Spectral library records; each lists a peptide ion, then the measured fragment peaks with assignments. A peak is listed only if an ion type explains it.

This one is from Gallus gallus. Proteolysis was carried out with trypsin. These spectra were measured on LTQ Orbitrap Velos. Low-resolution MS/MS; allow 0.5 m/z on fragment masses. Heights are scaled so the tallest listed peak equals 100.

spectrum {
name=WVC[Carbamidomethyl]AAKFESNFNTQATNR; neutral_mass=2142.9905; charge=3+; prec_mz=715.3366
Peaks
258.03 ... 11 [a2]
286.09 ... 7 [b2]
390.10 ... 13 [y3]
461.21 ... 21 [y4]
462.17 ... 5 [y4+i]
588.31 ... 5 [b5]
589.25 ... 18 [y5]
590.19 ... 4 [y5+i]
653.35 ... 10 [y17^3]
671.24 ... 13 [b11^2]
690.41 ... 17 [y6]
691.36 ... 5 [y6+i]
778.83 ... 12 [y13^2 or b13^2]
786.42 ... 9 [y7-18]
787.40 ... 9 [y7-17]
788.40 ... 4 [y7-17+i]
804.54 ... 27 [y7]
805.70 ... 17 [y7+i]
814.52 ... 8 [y14^2]
842.58 ... 13 [b14^2]
850.16 ... 21 [y15^2]
930.24 ... 100 [y16^2]
934.49 ... 4 [y8-17]
951.52 ... 11 [y8]
952.64 ... 5 [y8+i]
1152.64 ... 5 [y10]
}
Estimated confidence: 0.99